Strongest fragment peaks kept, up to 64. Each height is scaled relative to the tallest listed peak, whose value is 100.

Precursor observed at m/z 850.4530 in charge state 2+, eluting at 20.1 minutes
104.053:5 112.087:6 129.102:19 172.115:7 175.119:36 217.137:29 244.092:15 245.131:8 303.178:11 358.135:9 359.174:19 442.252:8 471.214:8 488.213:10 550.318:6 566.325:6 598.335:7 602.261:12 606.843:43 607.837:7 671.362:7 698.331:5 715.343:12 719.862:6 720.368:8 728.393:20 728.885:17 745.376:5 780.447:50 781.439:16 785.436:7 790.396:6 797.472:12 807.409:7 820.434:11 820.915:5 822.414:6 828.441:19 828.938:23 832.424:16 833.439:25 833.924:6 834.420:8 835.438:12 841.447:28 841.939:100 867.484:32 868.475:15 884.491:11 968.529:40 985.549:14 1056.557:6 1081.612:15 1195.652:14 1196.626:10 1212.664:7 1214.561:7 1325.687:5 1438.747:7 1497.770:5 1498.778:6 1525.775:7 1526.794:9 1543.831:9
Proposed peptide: MINENLTSPQLRQR - secure
Modifications: none
Chemical formula: C70H122N24O23S
Mass error: +4.7 ppm
Cleavages seen: 8 of 13
Source protein: Type II secretion system protein E (Amuc_1586, B2ULL9)
Location: 497-510
Measured neutral mass: 1698.891 Da
Residues the ladder does not order: M1-I2, T7-S8, P9-R12
Marked peaks: parent-NH3++ at 841.939; y6-NH3 at 780.447; y10++ at 606.843; y8-NH3 at 968.529; y1 at 175.119; y7-NH3 at 867.484; a2 at 217.137; parent-H2O++ at 841.447; y12++ at 728.393; b3 at 359.174; NE internal at 244.092; y9-NH3 at 1081.612; y10-NH3 at 1195.652; y8 at 985.549; b6 at 715.343; b5 at 602.261; y6 at 797.472; y2 at 303.178; b4 at 488.213; NEN internal at 358.135; y3-NH3 at 442.252; b2 at 245.131; y12-NH3 at 1438.747; b13 at 1525.775; y11++ at 671.362; y10 at 1212.664; y10-NH3++ at 598.335; imm. R-NH3 at 112.087; imm. M at 104.053

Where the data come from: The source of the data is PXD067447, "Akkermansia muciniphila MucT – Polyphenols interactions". The analysed material came from Akkermansia muciniphila ATCC BAA-835. Proteins were digested with trypsin. Spectra were acquired by HCD fragmentation; the instrument was Orbitrap Exploris 480.